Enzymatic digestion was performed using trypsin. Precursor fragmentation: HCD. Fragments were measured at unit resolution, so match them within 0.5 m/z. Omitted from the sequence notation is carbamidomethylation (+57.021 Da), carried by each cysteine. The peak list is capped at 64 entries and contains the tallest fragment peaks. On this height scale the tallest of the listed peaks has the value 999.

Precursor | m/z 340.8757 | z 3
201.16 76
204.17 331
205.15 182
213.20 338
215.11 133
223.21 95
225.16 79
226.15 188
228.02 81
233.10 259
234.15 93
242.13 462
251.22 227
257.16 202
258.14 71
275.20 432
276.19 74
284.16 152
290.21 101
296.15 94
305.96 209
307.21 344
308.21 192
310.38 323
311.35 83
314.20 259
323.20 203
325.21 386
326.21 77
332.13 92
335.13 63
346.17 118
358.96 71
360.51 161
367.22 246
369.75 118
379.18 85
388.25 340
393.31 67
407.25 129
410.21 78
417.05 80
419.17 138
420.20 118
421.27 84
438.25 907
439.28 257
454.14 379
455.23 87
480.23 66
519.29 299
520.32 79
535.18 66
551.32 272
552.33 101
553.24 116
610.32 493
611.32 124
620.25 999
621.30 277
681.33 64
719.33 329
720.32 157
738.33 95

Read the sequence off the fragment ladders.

Precursor neutral mass is 1019.605 Da (m/z 340.8757, charge state 3+).

y ladder, starting at 19.018 for water plus a proton, read from the C-terminus:
y2 275.20: +256.18 = perhaps K/Q + K/Q
y3 388.25: +113.05 = L/I
y4 519.29: +131.04 = M
y5 620.25: +100.96 = T
y6 719.33: +99.08 = V
Remainder from the last y ion to MH+: 301.28 = possibly D + W (order not shown)

Putting the steps together: [301.28]VTML[256.18]. This is not a full sequence. L stands for leucine or isoleucine, which have the same mass.

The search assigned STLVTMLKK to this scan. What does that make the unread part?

301.28 = STL (calculated 301.164)
256.18 = KK (calculated 256.190)
The peptide's calculated mass is 1019.605 Da.

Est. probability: 0.99
Peaks accounted for: 275.20 = y2 | 388.25 = y3 | 519.29 = y4 | 620.25 = y5 | 719.33 = y6 | 201.16 = b4++ | 438.25 = b8++ | 257.16 = y2-H2O | 284.16 = b3-H2O | 520.32 = y4 isotope | 621.30 = y5 isotope | 720.32 = y6 isotope